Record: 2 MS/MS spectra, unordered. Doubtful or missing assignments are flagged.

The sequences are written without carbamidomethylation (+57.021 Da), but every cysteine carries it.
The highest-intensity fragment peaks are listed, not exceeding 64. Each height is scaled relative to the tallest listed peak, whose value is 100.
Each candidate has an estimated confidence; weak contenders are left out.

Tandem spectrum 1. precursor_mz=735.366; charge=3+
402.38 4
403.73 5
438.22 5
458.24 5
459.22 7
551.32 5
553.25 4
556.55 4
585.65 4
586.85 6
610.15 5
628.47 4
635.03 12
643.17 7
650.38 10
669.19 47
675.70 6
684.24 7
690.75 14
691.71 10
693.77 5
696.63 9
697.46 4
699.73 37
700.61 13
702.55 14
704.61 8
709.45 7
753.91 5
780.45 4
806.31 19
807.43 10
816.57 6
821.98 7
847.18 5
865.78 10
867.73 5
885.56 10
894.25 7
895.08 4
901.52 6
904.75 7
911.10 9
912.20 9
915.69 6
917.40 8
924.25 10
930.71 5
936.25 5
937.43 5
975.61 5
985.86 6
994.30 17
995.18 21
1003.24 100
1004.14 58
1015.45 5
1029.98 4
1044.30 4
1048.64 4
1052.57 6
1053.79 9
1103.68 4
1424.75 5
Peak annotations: 917.40 y7 | 1103.68 y8 +W | 1424.75 y11 +PHS | 650.38 y16^3+ | 1003.24 y17^2+ +G | 669.19 y17^3+ | 702.55 y18^3+ +V | 780.45 b8 | 551.32 b11^2+ +PHS | 865.78 b15^2+ | 915.69 b16^2+ +V | 1015.45 b18^2+ +SL
Rank 1: VVGGCVAHPHSWPW[Dioxidation]QVSLR
Estimated confidence: leaning
Close rivals: VVGGCVAHPHSW[Dioxidation]PWQVSLR [doubtful]
The peaks do not settle the modification site.
Species: Homo sapiens
Precursor neutral mass: 2203.076 Da

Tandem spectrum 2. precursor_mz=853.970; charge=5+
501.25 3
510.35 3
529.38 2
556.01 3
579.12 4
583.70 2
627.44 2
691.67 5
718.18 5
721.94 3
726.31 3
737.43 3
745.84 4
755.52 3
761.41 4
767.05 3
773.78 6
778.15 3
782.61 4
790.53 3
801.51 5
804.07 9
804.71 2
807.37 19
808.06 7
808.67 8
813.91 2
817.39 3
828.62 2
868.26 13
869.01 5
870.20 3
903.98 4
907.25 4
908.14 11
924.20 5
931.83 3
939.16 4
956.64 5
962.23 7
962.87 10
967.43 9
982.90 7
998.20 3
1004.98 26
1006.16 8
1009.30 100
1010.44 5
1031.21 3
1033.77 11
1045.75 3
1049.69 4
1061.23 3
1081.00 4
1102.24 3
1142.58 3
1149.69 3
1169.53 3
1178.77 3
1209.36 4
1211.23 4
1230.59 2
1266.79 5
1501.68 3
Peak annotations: 529.38 y4 | 1009.30 y8 | 1169.53 y9 +C | 868.26 y14^2+ | 807.37 b8-H2O | 1010.44 y8 M+1
Rank 1: FSPATHPSEGLEENYCRNPDN[Deamidated]DPQGPWCYTTDPEKR
Estimated confidence: tentative
Close rivals: FSPATHPSEGLEEN[Deamidated]YCRNPDNDPQGPWCYTTDPEKR [doubtful]; FSPATHPSEGLEENYCRN[Deamidated]PDNDPQGPWCYTTDPEKR [doubtful]; FSPATHPSEGLEENYCRNPDNDPQ[Deamidated]GPWCYTTDPEKR [doubtful]
The peaks do not settle the modification site.
Precursor neutral mass: 4264.814 Da

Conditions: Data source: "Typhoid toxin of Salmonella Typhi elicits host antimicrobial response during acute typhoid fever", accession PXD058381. Derived from Homo sapiens. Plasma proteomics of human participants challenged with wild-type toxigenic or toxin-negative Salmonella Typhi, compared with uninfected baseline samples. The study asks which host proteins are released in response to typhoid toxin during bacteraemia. Recorded for this sample: material: blood plasma, immunodepleted of 14 abundant proteins. Protein digestion was performed with trypsin. Spectra were recorded on LTQ Orbitrap Elite using CID fragmentation. Fragment tolerance: 0.5 m/z.